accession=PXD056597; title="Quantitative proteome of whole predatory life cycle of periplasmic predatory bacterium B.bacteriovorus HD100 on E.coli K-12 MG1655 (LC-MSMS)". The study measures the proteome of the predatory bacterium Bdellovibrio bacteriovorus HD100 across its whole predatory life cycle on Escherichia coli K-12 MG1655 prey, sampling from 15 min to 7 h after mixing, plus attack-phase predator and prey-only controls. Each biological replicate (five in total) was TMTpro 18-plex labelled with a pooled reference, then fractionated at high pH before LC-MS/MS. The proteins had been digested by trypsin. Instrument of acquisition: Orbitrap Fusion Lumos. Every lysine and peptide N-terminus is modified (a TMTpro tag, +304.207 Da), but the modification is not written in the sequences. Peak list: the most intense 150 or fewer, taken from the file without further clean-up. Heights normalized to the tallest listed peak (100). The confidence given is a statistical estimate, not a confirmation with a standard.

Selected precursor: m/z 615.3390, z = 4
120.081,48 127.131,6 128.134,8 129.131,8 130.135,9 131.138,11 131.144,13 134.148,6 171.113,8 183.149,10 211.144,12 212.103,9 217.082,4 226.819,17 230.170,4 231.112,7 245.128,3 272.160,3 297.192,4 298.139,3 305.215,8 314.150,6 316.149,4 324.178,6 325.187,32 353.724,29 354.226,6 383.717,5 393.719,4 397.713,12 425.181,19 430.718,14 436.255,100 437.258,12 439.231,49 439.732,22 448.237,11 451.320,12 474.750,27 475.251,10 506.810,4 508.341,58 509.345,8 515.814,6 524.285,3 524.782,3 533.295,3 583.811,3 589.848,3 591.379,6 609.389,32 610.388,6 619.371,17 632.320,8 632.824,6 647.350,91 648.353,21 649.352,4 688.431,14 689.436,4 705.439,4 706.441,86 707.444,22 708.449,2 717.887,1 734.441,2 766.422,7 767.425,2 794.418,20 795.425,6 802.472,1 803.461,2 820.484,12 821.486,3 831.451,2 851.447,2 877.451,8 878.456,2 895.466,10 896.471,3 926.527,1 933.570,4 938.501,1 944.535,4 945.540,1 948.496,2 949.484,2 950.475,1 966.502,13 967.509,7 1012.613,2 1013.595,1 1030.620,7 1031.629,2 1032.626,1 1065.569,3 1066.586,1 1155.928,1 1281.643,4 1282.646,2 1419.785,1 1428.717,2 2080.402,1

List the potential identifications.
  MPNFTAVTDFPLNPTGK, near certain

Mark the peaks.
436.26 b1 | 647.35 b3 | 706.44 y4 | 508.34 y2 | 120.08 Imm-F | 325.19 int(PLN) | 609.39 y3 | 353.72 y4^2 | 707.44 y4 isotope | 648.35 b3 isotope | 794.42 b4 | 688.43 y4-H2O | 131.14 reporter ion | 966.50 b6 | 820.48 y5 | 451.32 y1 | 437.26 b1 isotope | 211.14 int(PL) | 131.14 reporter ion | 895.47 b5 | 183.15 int(PL-CO) | 130.14 reporter ion | 212.10 int(PN) | 171.11 int(AV) | 129.13 reporter ion | 128.13 reporter ion | 305.22 whole tag | 509.35 y2 isotope | 877.45 b5-H2O | 766.42 a4 | 967.51 b6 isotope | 1030.62 y7 | 127.13 reporter ion | 610.39 y3 isotope | 591.38 y3-H2O | 134.15 reporter ion | 515.81 y7^2 | 354.23 y4^2 isotope | 795.43 b4 isotope | 316.15 int(VTD) | 689.44 y4-H2O isotope | 649.35 b3 2nd isotope | 217.08 int(TD) | 1281.64 b9 | 933.57 y6 | 506.81 y7-H2O^2 | 245.13 int(FP) | 896.47 b5 isotope | 298.14 int(VTD-H2O) | 821.49 y5 isotope | 272.16 int(TAV) | 1065.57 b7 | 708.45 y4 2nd isotope | 878.46 b5-H2O isotope | 803.46 y5-NH3 | 948.50 b6-H2O | 1031.63 y7 isotope | 1282.65 b9 isotope | 767.43 a4 isotope | 949.48 b6-NH3 | 1012.61 y7-H2O | 1428.72 b10 | 802.47 y5-H2O | 1013.60 y7-NH3 | 1032.63 y7 2nd isotope

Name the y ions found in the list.
y1, y2, y3, y4, y5, y6 and y7.

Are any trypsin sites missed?
None present.